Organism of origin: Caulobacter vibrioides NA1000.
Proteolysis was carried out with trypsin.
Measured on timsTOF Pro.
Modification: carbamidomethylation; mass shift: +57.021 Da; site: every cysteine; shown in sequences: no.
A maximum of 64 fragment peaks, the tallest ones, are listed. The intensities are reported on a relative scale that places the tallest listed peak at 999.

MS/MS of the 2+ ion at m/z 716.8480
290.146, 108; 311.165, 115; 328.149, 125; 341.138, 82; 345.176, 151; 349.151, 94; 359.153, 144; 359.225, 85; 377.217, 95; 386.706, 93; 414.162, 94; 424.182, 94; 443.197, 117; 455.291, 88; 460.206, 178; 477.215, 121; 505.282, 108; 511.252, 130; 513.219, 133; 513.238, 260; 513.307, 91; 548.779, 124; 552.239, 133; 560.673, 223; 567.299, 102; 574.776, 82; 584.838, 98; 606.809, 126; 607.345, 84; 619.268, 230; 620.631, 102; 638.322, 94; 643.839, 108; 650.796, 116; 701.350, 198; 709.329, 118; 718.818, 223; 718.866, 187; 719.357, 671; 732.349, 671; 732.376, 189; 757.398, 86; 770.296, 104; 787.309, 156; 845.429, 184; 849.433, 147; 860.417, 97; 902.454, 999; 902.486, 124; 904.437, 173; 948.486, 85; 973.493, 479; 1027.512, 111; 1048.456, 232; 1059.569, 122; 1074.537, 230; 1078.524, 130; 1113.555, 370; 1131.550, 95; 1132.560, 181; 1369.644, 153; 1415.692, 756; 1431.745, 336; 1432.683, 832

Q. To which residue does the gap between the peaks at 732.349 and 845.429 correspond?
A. Here the gap is 113.080, a match for leucine or isoleucine (L/I) with its residue mass of 113.084.

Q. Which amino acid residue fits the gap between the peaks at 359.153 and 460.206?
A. Peak-to-peak difference 101.053; matches threonine (T), residue mass 101.048.

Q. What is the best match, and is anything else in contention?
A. SDVGTAGLLDDVDR
Confidence in the match: 99%
Lower-ranked matches: none found

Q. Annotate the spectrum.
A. y2 290.146 | b4 359.153 | b5 460.206 | b6-H2O 513.238 | y12-H2O²⁺ 606.809 | y5 619.268 | b8 701.350 | y6 732.349 | y7 845.429 | y8 902.454 | y9 973.493 | y10 1074.537 | y11-H2O 1113.555 | y11 1131.550 | precursor 1432.683

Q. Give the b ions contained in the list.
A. b4, b5 and b8.

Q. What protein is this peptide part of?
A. Outer membrane protein assembly factor BamA (bamA, A0A0H3C9L0), residues 712 to 725.